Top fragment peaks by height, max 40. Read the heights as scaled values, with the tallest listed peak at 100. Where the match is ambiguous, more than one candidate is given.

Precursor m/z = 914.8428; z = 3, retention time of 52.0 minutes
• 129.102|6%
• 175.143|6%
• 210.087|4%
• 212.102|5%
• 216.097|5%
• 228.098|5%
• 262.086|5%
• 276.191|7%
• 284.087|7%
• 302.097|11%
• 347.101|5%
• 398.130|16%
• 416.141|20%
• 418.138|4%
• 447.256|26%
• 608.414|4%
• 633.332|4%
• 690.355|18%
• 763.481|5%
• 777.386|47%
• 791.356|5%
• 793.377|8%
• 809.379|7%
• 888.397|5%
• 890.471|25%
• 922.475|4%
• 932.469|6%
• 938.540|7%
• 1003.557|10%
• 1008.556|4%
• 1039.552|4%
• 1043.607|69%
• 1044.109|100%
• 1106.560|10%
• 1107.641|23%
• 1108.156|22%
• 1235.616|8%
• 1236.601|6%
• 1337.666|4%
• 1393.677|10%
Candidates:
* [Formyl]-GDTNIKPILQVINIRPITTGNSPPR 35%
Measured neutral mass: 2741.507 Da
Marked peaks: [(1039.552, "y(10)"), (938.540, "y(17)²⁺"), (1043.607, "y(19)²⁺"), (302.097, "b(3)"), (416.141, "b(4)"), (284.087, "b(3)-H2O"), (398.130, "b(4)-H2O"), (1044.109, "y(19)²⁺ M+1")]

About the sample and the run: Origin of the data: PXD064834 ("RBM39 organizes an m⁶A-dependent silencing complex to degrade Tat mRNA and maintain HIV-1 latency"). Derived from Homo sapiens. The study looks for host proteins that bind HIV-1 Tat RNA and help maintain latency. In latently infected J-Lat 10.6 cells, a biotinylated Tat-specific RNA probe was used for pull-down and compared with a control RNA probe. Bound proteins were identified by LC-MS/MS. Proteins were proteolysed with trypsin. Instrument = Orbitrap Fusion Lumos; fragmentation = HCD.